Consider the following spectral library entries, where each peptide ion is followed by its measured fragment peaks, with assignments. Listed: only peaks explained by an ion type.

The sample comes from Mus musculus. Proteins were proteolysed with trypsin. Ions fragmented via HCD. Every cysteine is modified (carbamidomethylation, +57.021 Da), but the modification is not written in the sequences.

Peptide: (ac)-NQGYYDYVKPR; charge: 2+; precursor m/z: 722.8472
101.07	18	imm. Q
129.07	25	a1
136.08	69	imm. Y
157.06	16	b1
175.12	74	y1
267.11	33	b2-H2O
268.09	26	b2-NH3
272.17	81	y2
285.12	31	b2
324.13	22	b3-H2O
325.11	17	b3-NH3
342.14	50	b3
400.27	32	y3
499.33	19	y4
636.31	31	y10-NH3^2+
662.40	54	y5
713.84	35	precursor-H2O^2+
714.34	39	precursor-NH3^2+
777.43	46	y6
940.49	85	y7
1103.56	29	y8
1160.57	100	y9
Estimated confidence: good